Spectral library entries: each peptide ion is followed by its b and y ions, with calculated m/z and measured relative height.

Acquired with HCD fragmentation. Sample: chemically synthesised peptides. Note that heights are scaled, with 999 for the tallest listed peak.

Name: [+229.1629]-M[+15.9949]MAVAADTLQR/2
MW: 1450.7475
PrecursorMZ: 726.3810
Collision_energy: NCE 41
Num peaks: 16
175.119 699 y1+
303.178 80 y2+
377.206 90 b1+
416.262 170 y3+
508.246 70 b2+
517.309 999 y4+
579.283 70 b3+
632.336 70 y5+
678.352 90 b4+
703.373 60 y6+
749.389 50 b5+
774.410 160 y7+
873.479 140 y8+
935.453 70 b7+
944.516 210 y9+
1075.556 210 y10+

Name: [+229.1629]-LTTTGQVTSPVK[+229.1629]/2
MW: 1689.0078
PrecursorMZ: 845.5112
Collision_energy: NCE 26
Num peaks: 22
343.254 699 b1+
376.276 839 y1+
444.302 360 b2+
475.344 30 y2+
545.350 300 b3+
572.397 999 y3+
646.397 330 b4+
659.429 480 y4+
674.388 30 y11++
703.419 160 b5+
760.477 669 y5+
831.477 390 b6+
859.545 260 y6+
930.546 440 b7+
987.604 120 y7+
1031.593 250 b8+
1044.625 260 y8+
1118.625 320 b9+
1145.673 160 y9+
1246.720 150 y10+
1314.747 200 b11+
1347.768 280 y11+

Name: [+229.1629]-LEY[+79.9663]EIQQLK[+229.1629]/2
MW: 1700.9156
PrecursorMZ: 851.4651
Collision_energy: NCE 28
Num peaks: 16
343.254 420 b1+
376.276 999 y1+
472.297 320 b2+
489.360 400 y2+
617.418 310 y3+
715.327 80 b3+
745.477 250 y4+
844.369 260 b4+
858.561 170 y5+
957.453 250 b5+
987.604 90 y6+
1085.512 230 b6+
1213.570 230 b7+
1230.633 150 y7+
1326.654 300 b8+
1359.676 150 y8+

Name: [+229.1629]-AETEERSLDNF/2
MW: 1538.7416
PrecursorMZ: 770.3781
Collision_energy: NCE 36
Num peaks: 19
166.086 30 y1+
280.129 40 y2+
301.207 130 b1+
430.250 180 b2+
473.246 150 b6++
508.240 70 y4+
516.762 40 b7++
531.298 120 b3+
573.304 60 b8++
630.817 999 b9++
660.340 350 b4+
687.839 130 b10++
751.373 120 y6+
789.383 210 b5+
880.416 190 y7+
945.484 10 b6+
1009.458 30 y8+
1110.506 130 y9+
1239.549 90 y10+

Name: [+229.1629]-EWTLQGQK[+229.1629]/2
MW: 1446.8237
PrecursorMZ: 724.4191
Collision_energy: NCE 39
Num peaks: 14
359.213 999 b1+
376.276 460 y1+
504.334 110 y2+
545.292 300 b2+
561.356 440 y3+
646.340 360 b3+
689.414 220 y4+
759.424 180 b4+
802.498 150 y5+
887.482 160 b5+
903.546 140 y6+
944.504 50 b6+
1072.562 60 b7+
1089.625 120 y7+

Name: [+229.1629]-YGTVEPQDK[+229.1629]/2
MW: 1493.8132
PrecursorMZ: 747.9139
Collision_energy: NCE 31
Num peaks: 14
376.276 879 y1+
393.234 280 b1+
450.255 140 b2+
491.303 70 y2+
551.303 200 b3+
650.371 210 b4+
716.414 999 y4+
779.414 809 b5+
845.457 260 y5+
944.525 140 y6+
1004.525 70 b7+
1045.573 70 y7+
1102.594 290 y8+
1119.552 639 b8+

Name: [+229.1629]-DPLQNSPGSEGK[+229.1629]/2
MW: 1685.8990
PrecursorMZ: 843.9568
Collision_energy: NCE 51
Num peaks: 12
345.197 999 b1+
376.276 80 y1+
433.297 200 y2+
442.250 230 b2+
555.334 130 b3+
562.340 40 y3+
649.372 40 y4+
683.393 70 b4+
706.393 50 y5+
797.435 30 b5+
803.446 80 y6+
890.478 10 y7+

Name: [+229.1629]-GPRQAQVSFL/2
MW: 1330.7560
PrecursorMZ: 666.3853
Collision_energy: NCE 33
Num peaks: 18
132.102 40 y1+
279.170 310 y2+
287.192 60 b1+
366.202 60 y3+
370.224 70 b5++
434.254 370 b6++
465.271 10 y4+
483.788 410 b7++
527.304 999 b8++
540.346 30 b3+
600.838 569 b9++
668.404 10 b4+
739.441 20 b5+
867.500 70 b6+
966.568 80 b7+
1045.579 20 y9+
1053.600 100 b8+
1200.669 10 b9+

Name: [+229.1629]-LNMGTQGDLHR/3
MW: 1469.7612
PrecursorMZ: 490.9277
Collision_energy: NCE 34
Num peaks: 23
156.593 30 y2++
175.119 250 y1+
213.135 60 y3++
270.648 20 y4++
299.159 60 y5++
312.178 150 y2+
343.254 110 b1+
363.188 30 y6++
413.712 20 y7++
425.262 340 y3+
442.223 10 y8++
457.297 999 b2+
540.289 120 y4+
588.338 240 b3+
597.310 719 y5+
645.359 440 b4+
648.832 10 b10++
725.369 250 y6+
746.407 150 b5+
826.417 70 y7+
874.465 10 b6+
883.438 40 y8+
1046.514 20 b8+

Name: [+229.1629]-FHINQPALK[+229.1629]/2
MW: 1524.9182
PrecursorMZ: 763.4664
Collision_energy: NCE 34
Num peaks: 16
376.276 519 y1+
377.239 430 b1+
489.360 130 y2+
514.298 649 b2+
560.397 60 y3+
575.351 170 y8++
627.382 310 b3+
657.450 999 y4+
741.424 230 b4+
785.508 150 y5+
869.483 420 b5+
899.551 470 y6+
1012.635 220 y7+
1037.573 80 b7+
1149.694 190 y8+
1150.657 130 b8+

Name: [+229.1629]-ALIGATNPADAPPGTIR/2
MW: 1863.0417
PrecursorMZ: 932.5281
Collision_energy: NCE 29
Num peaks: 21
175.119 80 y1+
301.207 140 b1+
414.291 240 b2+
527.375 290 b3+
543.325 20 y5+
584.397 80 b4+
640.378 230 y6+
655.434 130 b5+
711.415 999 y7+
756.482 110 b6+
870.525 230 b7+
897.479 10 y9+
994.532 190 y10+
1108.575 70 y11+
1153.641 719 b10+
1209.622 100 y12+
1224.679 210 b11+
1280.659 50 y13+
1337.681 260 y14+
1450.765 140 y15+
1563.849 80 y16+

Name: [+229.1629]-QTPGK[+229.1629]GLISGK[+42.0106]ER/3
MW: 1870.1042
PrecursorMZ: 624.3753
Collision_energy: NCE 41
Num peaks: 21
175.119 809 y1+
304.162 60 y2+
358.229 999 b1+
459.276 490 b2+
485.808 140 b5++
514.319 200 b6++
531.289 110 y4+
570.861 430 b7++
618.321 320 y5+
627.403 270 b8++
629.888 70 y9++
658.398 100 y10++
670.919 110 b9++
699.429 180 b10++
706.925 789 y11++
731.405 180 y6+
757.449 270 y12++
784.482 90 b11++
844.489 100 y7+
901.510 290 y8+
1412.842 90 y11+

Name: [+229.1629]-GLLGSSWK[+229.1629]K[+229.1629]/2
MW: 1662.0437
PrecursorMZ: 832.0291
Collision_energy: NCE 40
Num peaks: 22
287.192 819 b1+
376.276 669 y1+
400.276 999 b2+
503.826 40 y4++
513.360 460 b3+
547.342 50 y5++
570.381 310 b4+
575.853 90 y6++
632.395 100 y7++
644.395 90 b8++
657.413 270 b5+
688.937 60 y8++
733.534 410 y2+
744.445 340 b6+
919.613 240 y3+
930.525 140 b7+
1006.645 210 y4+
1093.677 150 y5+
1150.698 529 y6+
1263.782 300 y7+
1287.782 120 b8+
1376.867 70 y8+